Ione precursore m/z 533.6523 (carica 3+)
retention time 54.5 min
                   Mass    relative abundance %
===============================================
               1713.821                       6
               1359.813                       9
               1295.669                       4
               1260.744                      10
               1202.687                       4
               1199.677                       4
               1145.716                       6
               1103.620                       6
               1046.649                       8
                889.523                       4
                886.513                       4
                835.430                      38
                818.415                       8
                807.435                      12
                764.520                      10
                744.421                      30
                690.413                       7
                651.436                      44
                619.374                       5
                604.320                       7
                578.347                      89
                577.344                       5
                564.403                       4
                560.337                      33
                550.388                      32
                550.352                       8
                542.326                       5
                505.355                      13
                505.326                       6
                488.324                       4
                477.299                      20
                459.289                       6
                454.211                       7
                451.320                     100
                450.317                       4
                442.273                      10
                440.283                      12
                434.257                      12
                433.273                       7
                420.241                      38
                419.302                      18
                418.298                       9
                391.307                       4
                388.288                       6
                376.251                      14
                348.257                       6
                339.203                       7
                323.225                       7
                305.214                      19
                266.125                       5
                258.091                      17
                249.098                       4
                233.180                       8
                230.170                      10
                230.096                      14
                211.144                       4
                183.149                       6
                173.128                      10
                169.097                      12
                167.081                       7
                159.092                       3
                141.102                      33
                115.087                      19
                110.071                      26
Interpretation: [TMTpro]-ATTPC[Carbamidomethyl]ITVK[TMTpro]
Posterior probability: 0.99
Modifications: a TMTpro tag on the N-terminus, carbamidomethylation on C5 and a TMTpro tag on K9
Molecular formula: C58[13C]14H125N13[15N]4O20S
Precursor error: -0.5 ppm
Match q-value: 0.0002
Source protein: HECT-type E3 ubiquitin transferase (Hecw2, D4ADD3)
Position in protein: 152-160
Neutral mass: 1597.935 Da
Peak labels:
int. PC[Carbamidomethyl]-CO	230.096
int. PC[Carbamidomethyl]	258.091
cleaved tag	305.214
a(1)	348.257
b(1)	376.251
y(1)	451.320
b(2)-H2O	459.289
b(2)	477.299
a(3)	550.352
y(2)	550.388
b(3)-H2O	560.337
b(3)	578.347
y(3)	651.436
y(4)	764.520
a(5)	807.435
b(5)	835.430

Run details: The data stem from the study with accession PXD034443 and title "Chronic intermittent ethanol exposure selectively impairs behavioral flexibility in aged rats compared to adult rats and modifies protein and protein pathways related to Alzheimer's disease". Taxonomy: Rattus norvegicus. The protease here was trypsin. Analysis was carried out on Q Exactive HF.